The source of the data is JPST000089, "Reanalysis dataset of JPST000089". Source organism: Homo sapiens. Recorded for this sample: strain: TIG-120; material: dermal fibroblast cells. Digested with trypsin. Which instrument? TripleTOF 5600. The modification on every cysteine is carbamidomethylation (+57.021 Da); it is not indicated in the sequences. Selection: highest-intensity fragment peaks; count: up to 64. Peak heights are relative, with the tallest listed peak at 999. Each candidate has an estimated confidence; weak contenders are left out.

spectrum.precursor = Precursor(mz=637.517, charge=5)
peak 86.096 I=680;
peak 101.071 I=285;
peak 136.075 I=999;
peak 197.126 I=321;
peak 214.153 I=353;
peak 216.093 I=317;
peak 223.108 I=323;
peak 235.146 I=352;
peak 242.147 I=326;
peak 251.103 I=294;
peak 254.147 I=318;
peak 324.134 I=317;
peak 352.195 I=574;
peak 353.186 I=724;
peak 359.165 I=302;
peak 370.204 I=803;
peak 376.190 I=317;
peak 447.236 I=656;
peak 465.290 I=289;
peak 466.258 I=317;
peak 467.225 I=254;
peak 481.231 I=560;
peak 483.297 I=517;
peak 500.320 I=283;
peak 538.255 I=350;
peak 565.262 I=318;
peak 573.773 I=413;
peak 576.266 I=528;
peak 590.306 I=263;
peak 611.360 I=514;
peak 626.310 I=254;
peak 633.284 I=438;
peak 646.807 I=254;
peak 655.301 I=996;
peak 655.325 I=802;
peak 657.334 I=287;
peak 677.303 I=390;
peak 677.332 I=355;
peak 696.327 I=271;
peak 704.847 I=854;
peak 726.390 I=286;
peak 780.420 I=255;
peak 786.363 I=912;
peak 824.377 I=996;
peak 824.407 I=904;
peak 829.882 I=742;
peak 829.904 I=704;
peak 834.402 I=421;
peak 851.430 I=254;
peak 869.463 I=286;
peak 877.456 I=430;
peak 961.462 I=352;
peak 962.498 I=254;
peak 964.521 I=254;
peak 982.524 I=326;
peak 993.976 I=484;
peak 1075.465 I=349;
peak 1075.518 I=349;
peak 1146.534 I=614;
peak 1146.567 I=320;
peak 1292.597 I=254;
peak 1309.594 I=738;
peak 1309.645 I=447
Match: QLQLQGGSGLNTGSALSYVYANHFTEAGGSR - 99%
Explained intensity: 68%
Bonds covered: 19 of 30
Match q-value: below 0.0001
Taxon: Homo sapiens
Labelled peaks: Imm-L/I (86.096) | a1 (101.071) | Imm-Y (136.075) | a2 (214.153) | internal SY-CO (223.108) | b2 (242.147) | internal SY (251.103) | b3-H2O (352.195) | b3-NH3 (353.186) | y10³⁺ (359.165) | b3 (370.204) | y4 (376.190) | y5 (447.236) | b4-H2O (465.290) | b4-NH3 (466.258) | y9²⁺ (481.231) | b4 (483.297) | y10²⁺ (538.255) | y11-NH3²⁺ (565.262) | y11²⁺ (573.773) | y6 (576.266) | b5 (611.360) | y12²⁺ (655.301) | y7 (677.332) | y13-NH3²⁺ (696.327) | y13²⁺ (704.847) | y14²⁺ (786.363) | y8 (824.377) | y15²⁺ (829.882) | b9-H2O (851.430) | b9 (869.463) | y9 (961.462) | b10-H2O (964.521) | b10 (982.524) | y19²⁺ (993.976) | y10 (1075.518) | y11 (1146.534) | y12-NH3 (1292.597) | y12 (1309.594)